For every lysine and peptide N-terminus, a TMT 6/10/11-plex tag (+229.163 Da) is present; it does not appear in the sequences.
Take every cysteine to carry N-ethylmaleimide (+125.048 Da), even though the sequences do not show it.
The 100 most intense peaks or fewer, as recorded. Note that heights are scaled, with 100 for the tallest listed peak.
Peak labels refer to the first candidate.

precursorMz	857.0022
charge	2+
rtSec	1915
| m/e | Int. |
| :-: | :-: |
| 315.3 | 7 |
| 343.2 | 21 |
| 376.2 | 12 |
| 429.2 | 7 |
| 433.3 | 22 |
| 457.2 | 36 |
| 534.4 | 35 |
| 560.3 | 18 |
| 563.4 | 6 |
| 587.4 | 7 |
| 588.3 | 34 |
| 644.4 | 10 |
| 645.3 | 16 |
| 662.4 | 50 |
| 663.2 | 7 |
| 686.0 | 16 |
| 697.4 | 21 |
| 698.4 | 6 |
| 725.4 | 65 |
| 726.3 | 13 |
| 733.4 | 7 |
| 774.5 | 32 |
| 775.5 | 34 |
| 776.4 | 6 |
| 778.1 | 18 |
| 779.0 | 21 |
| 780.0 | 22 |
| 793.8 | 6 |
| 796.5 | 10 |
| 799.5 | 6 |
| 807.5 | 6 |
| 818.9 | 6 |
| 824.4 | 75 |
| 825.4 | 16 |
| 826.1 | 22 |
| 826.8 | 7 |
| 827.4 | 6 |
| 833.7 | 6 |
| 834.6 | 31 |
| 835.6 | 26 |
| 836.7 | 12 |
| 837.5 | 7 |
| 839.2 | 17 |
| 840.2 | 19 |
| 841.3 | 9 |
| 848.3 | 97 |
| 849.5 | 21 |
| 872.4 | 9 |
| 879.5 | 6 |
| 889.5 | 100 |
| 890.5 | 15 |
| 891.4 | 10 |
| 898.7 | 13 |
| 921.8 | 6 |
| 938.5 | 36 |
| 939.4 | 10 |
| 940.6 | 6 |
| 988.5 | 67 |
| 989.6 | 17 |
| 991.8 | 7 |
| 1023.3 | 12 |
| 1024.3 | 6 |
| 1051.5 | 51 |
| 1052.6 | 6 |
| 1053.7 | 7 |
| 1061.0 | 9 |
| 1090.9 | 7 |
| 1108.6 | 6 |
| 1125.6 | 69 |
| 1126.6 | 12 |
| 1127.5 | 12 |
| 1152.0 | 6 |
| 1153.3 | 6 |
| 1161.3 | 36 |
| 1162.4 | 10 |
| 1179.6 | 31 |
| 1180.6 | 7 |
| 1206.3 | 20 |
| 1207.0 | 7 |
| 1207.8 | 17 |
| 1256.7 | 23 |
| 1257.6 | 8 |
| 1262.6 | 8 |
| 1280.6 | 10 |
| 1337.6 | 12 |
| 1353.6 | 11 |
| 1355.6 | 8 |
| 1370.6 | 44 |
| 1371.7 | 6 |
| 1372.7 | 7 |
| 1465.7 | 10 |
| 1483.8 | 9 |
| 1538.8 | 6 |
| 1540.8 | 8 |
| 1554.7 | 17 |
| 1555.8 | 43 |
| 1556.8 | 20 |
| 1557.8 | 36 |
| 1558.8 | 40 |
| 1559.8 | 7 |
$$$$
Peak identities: [(889.5, "y6"), (848.3, "parent-18^2"), (824.4, "b5"), (1125.6, "y8"), (988.5, "y7"), (725.4, "b4"), (1051.5, "b7"), (662.4, "y4"), (1370.6, "y10"), (457.2, "b2"), (938.5, "b6"), (534.4, "y3"), (588.3, "b3"), (775.5, "y5"), (1179.6, "b8"), (1256.7, "y9"), (433.3, "y2"), (343.2, "b1"), (697.4, "a4"), (560.3, "a3"), (989.6, "y7 isotope"), (645.3, "y4-17"), (686.0, "y10^2"), (825.4, "b5 isotope"), (890.5, "y6 isotope"), (726.3, "b4 isotope"), (1126.6, "y8 isotope"), (376.2, "y1"), (1337.6, "b10"), (796.5, "a5"), (939.4, "b6 isotope"), (644.4, "y4-18"), (1280.6, "b9"), (1257.6, "y9 isotope"), (1262.6, "b9-18"), (429.2, "a2"), (315.3, "a1"), (663.2, "y4 isotope"), (1180.6, "b8 isotope"), (1108.6, "y8-17"), (1052.6, "b7 isotope"), (807.5, "b5-17"), (1371.7, "y10 isotope"), (563.4, "y8^2"), (776.4, "y5 isotope")]
Sequence: LNMHVNIQTGK
Confidence in the match: 99%
Other candidates: -
Modified residues: only the fixed ones | Formula: C69[13C]8H131N19[15N]2O20S | Error: +5.2 ppm | Share of listed intensity explained: 61% | Cleavages seen: 10 of 10 | Neutral mass: 1711.990 Da | Residues the ladder does not order: none

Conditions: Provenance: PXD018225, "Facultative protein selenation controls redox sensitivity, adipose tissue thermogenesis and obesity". The sample derives from Mus musculus. Digestion of the proteins employed trypsin. Mass spectrometer LTQ Orbitrap Velos, fragmentation CID. Fragment m/z values are accurate only to about 0.5.